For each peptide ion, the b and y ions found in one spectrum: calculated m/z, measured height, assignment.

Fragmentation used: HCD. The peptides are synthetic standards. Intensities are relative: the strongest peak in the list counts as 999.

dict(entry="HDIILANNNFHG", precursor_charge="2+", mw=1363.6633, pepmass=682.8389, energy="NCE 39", mz_values=[213.098,253.093,360.167,366.177,446.238,474.210,479.261,588.253,592.345,663.382,702.295,773.333,777.425,886.417,891.468,999.501], intensity_values=[509,999,80,380,10,40,180,30,70,50,20,30,30,40,20,20], annotation=["y2","b2","y3","b3","b8^2+","y4","b4","y5","b5","b6","y6","y7","b7","y8","b8","y9"])

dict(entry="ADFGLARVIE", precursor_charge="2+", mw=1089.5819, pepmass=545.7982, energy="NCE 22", mz_values=[148.060,187.071,261.145,334.140,366.195,379.232,391.161,415.730,452.766,472.272,504.245,516.314,575.282,587.351,700.435,731.383,757.457,830.452,904.525,943.536], intensity_values=[562,250,437,219,94,62,234,437,952,250,297,172,109,999,328,94,983,593,265,468], annotation=["y1","b2","y2","b3","b7^2+","y7^2+","b4","b8^2+","y8^2+","b9^2+","b5","y4","b6","y5","y6","b7","y7","b8","y8","b9"])

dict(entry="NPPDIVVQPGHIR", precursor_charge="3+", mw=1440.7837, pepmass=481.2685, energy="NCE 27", mz_values=[175.119,212.103,213.135,288.203,290.172,309.156,354.201,403.735,453.269,482.283,509.811,537.267,567.325,579.336,615.851,634.343,636.335,707.395,735.404,806.463,863.462,905.532,1018.616,1133.643], intensity_values=[30,100,10,30,270,20,10,40,50,70,60,60,80,999,390,240,150,170,80,180,20,60,20,10], annotation=["y1","b2","y3^2+","y2","y5^2+","b3","y6^2+","y7^2+","y8^2+","y4","y9^2+","b5","y10^2+","y5","y11^2+","b12^2+","b6","y6","b7","y7","b8","y8","y9","y10"])

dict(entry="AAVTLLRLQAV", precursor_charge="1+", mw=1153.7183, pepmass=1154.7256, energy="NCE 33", mz_values=[343.198,456.282,569.366,725.467,838.551,966.609], intensity_values=[999,869,699,919,330,270], annotation=["b4","b5","b6","b7","b8","b9"])

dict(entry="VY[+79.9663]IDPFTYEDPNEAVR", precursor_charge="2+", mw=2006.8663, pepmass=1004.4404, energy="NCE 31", mz_values=[175.119,274.187,343.105,345.224,456.189,571.216,685.363,719.336,800.390,815.338,916.385,929.432,1092.496,1193.543,1340.612,1437.664,1552.691,1665.776], intensity_values=[90,20,949,70,190,509,999,140,190,50,60,190,380,350,110,749,180,60], annotation=["y1","y2","b2","y3","b3","b4","y6","y12^2+","y7","b6","b7","y8","y9","y10","y11","y12","y13","y14"])

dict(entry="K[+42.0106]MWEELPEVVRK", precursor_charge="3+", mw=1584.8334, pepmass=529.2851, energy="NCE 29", mz_values=[147.113,302.153,303.214,364.227,402.282,420.769,485.290,488.233,501.351,549.811,617.275,630.393,642.851,708.371,727.446,746.318,840.530,859.402,969.573,1098.615], intensity_values=[30,130,10,999,60,60,40,100,100,60,150,180,350,110,919,400,40,100,60,40], annotation=["y1","b2","y2","y6^2+","y3","y7^2+","y8^2+","b3","y4","y9^2+","b4","y5","y10^2+","y11^2+","y6","b5","y7","b6","y8","y9"])

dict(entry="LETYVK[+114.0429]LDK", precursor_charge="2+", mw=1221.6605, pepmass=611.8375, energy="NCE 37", mz_values=[147.113,243.134,262.140,344.182,375.224,606.313,617.362,716.430,848.451,879.493,980.541,1109.584], intensity_values=[250,839,260,160,400,120,999,719,80,400,759,150], annotation=["y1","b2","y2","b3","y3","b5","y4","y5","b6","y6","y7","y8"])

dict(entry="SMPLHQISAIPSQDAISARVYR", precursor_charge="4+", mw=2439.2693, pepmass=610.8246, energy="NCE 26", mz_values=[219.080,454.909,468.275,483.247,492.604,525.788,539.789,589.817,633.333,671.361,681.860,738.402,741.406,773.920,807.418,817.436,873.979,938.008,965.487,1078.571], intensity_values=[50,310,20,30,20,40,10,20,50,60,999,20,380,40,20,60,20,20,110,50], annotation=["b2","y12^3+","y8^2+","b9^2+","y13^3+","y9^2+","b10^2+","y10^2+","y11^2+","y18^3+","y12^2+","y13^2+","y20^3+","y14^2+","b7","y15^2+","y16^2+","y17^2+","b9","b10"])

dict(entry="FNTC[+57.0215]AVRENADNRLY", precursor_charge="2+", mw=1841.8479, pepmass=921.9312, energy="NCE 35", mz_values=[182.081,262.119,295.165,363.166,451.266,523.197,565.309,575.784,594.234,660.836,680.336,693.302,740.852,751.373,774.852,791.376,831.394,848.397,849.404,865.416,978.446,994.459,1092.489,1163.526,1278.553,1392.596], intensity_values=[30,200,40,70,40,20,999,10,30,40,30,10,20,30,270,40,80,30,60,100,50,120,30,30,639,30], annotation=["y1","b2","y2","b3","y3","b4","y4","y9^2+","b5","y11^2+","y5","b6","y12^2+","y6","b13^2+","y13^2+","b14^2+","y14^2+","b7","y7","b8","y8","b9","b10","b11","b12"])

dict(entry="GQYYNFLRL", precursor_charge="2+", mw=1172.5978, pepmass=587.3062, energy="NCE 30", mz_values=[132.102,186.087,288.203,349.151,401.287,413.235,494.766,548.355,662.398,825.462,988.525], intensity_values=[10,999,210,210,170,10,30,250,639,809,989], annotation=["y1","b2","y2","b3","y3","y6^2+","y7^2+","y4","y5","y6","y7"])